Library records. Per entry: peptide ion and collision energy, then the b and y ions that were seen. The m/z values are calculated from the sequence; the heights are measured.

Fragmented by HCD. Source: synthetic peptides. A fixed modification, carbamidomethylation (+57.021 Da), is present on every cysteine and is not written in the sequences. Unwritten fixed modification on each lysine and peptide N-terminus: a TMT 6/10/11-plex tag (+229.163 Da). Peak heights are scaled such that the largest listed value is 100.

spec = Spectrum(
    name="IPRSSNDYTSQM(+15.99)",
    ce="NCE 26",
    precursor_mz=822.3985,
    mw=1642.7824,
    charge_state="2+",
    mz=[166.053,294.112,343.254,381.144,482.192,500.275,581.806,596.408,632.330,645.255,651.275,675.846,683.440,739.875,770.472,999.542,1162.605,1263.653,1301.543,1350.685,1478.744],
    intensity=[14,10,55,13,6,85,10,3,12,13,4,18,4,100,3,45,15,22,64,19,13],
    annotation=["y1","y2","b1","y3","y4","b7^2","b8^2","b3","b9^2","y5","y11^2","b10^2","b4","b11^2","b5","b7","b8","b9","y11","b10","b11"]
)

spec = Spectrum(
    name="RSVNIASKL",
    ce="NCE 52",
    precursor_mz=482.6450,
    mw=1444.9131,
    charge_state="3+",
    mz=[132.102,193.639,237.155,286.690,343.711,400.253,435.772,473.303,489.360,572.372,576.392,647.429,686.415,799.499,870.536,957.568],
    intensity=[17,64,43,12,100,21,10,19,28,25,46,32,79,7,4,6],
    annotation=["y1","b1^2","b2^2","b3^2","b4^2","b5^2","b6^2","b2","y2","b3","y3","y4","b4","b5","b6","b7"]
)

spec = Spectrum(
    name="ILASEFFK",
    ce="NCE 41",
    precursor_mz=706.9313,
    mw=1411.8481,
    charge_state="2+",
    mz=[343.254,376.276,456.338,523.344,527.375,614.407,670.413,743.450,799.455,886.487,890.518,957.524,1037.587,1070.608],
    intensity=[100,53,63,35,36,27,30,37,11,24,16,20,4,23],
    annotation=["b1","y1","b2","y2","b3","b4","y3","b5","y4","y5","b6","y6","b7","y7"]
)

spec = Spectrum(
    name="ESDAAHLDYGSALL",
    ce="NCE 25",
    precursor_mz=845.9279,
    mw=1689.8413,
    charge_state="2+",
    mz=[245.186,359.213,477.248,534.762,561.272,616.293,623.340,632.309,644.804,688.320,703.346,723.839,738.367,780.381,840.405,851.451,953.489,988.510,1068.516,1130.584,1231.579],
    intensity=[2,1,9,34,6,32,5,4,35,46,13,100,2,96,15,2,12,4,11,2,4],
    annotation=["y2","b1","b7^2","b8^2","b3","b9^2","y6","b4","b10^2","b11^2","b5","b12^2","y7","b13^2","b6","y8","b7","y9","b8","y11","b9"]
)

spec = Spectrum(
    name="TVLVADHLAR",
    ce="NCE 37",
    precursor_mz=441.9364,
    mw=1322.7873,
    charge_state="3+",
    mz=[175.119,246.156,248.653,306.167,331.218,341.685,359.240,391.219,430.286,483.285,496.299,497.296,543.370,611.326,642.439,682.363,713.476,781.432,828.503,894.516],
    intensity=[30,20,24,6,34,5,34,2,100,1,54,21,94,19,21,29,4,9,14,2],
    annotation=["y1","y2","y4^2","y5^2","b1","y6^2","y3","y7^2","b2","b7^2","y4","y9^2","b3","y5","b4","y6","b5","y7","b6","y8"]
)

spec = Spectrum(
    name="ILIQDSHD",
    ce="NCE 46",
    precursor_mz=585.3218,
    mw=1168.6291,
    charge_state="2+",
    mz=[271.104,343.254,358.136,456.338,473.163,569.422,697.481,812.508,899.540],
    intensity=[33,75,7,100,2,43,12,41,2],
    annotation=["y2","b1","y3","b2","y4","b3","b4","b5","b6"]
)

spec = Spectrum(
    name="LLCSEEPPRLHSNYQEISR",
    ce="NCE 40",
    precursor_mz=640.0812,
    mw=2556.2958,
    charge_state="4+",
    mz=[175.119,262.151,343.254,375.235,398.203,456.338,504.278,567.270,616.369,632.336,656.350,701.329,701.863,703.401,712.892,750.389,781.422,795.400,798.916,824.938,832.444,863.437,881.959,909.442,927.958,961.486,963.491,971.474,996.474,1133.533,1246.617],
    intensity=[55,20,100,36,2,87,49,2,53,43,25,3,6,42,8,20,14,31,55,2,50,6,12,12,3,33,13,4,17,8,8],
    annotation=["y1","y2","b1","y3","y6^2","b2","y4","y9^2","b3","y5","b9^2","y17^3","y11^2","b4","b10^2","y12^2","b11^2","y6","y13^2","b12^2","b5","y14^2","b13^2","y7","y15^2","b6","b14^2","y16^2","y8","y9","y10"]
)

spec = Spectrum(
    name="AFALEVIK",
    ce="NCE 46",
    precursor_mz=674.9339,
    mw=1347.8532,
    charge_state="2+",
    mz=[301.207,376.276,448.276,489.360,519.313,588.428,632.397,717.471,761.440,830.555,860.508,901.592,973.592,1048.660],
    intensity=[100,57,85,34,94,21,53,11,78,5,14,2,2,2],
    annotation=["b1","y1","b2","y2","b3","y3","b4","y4","b5","y5","b6","y6","b7","y7"]
)

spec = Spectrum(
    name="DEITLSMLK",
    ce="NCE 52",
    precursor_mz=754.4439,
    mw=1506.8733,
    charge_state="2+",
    mz=[345.197,376.276,474.240,489.360,587.324,620.400,688.371,707.432,801.456,820.516,888.488],
    intensity=[100,21,97,8,25,2,18,2,4,1,2],
    annotation=["b1","y1","b2","y2","b3","y3","b4","y4","b5","y5","b6"]
)

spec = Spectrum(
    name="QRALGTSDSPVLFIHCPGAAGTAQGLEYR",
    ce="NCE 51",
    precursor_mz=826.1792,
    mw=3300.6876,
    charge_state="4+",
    mz=[120.081,175.119,257.669,293.187,338.182,358.229,378.240,383.198,428.764,467.225,472.280,514.330,529.793,573.309,585.367,621.836,637.330,671.370,698.451,727.912,755.473,765.389,836.426,856.520,926.518,943.552,994.495,1058.579,1065.532,1136.569,1145.611,1193.591,1290.644,1341.732,1454.816],
    intensity=[38,17,2,1,16,3,1,1,2,1,7,4,100,64,2,39,5,33,2,5,1,1,4,2,2,2,3,29,3,1,15,3,8,4,1],
    annotation=["imm. F","y1","b2^2","b3^2","y2","b1","b5^2","y6^2","b6^2","y3","b7^2","b2","b8^2","b9^2","b3","b10^2","y5","b11^2","b4","b12^2","b5","y6","y7","b6","b15^2","b7","y9","b8","y10","y11","b9","y12","y13","b11","b12"]
)

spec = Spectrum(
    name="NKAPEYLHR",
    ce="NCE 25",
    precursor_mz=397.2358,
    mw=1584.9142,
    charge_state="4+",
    mz=[156.593,175.119,213.135,294.666,312.178,351.239,386.758,407.714,425.262,499.805,581.337,588.325,637.879,717.368,814.421],
    intensity=[5,11,5,15,47,47,88,9,30,100,38,28,7,9,7],
    annotation=["y2^2","y1","y3^2","y4^2","y2","b2^2","b3^2","y6^2","y3","b5^2","b6^2","y4","b7^2","y5","y6"]
)

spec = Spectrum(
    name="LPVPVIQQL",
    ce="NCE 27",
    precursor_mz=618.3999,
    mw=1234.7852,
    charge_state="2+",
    mz=[260.160,343.254,388.219,501.303,539.375,697.424,735.497,848.581,976.639],
    intensity=[35,11,14,6,64,14,100,95,54],
    annotation=["y2","b1","y3","y4","b3","y6","b5","b6","b7"]
)

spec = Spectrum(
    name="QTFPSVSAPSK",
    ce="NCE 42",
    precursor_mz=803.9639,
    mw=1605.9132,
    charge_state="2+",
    mz=[358.229,376.276,459.276,463.308,560.361,606.345,631.398,703.398,718.430,790.430,817.498,889.498,904.530,976.530,1001.583,1047.567,1148.651,1249.699],
    intensity=[90,35,75,11,100,42,22,3,21,12,6,6,4,8,16,4,2,2],
    annotation=["b1","y1","b2","y2","y3","b3","y4","b4","y5","b5","y6","b6","y7","b7","y8","b8","y9","y10"]
)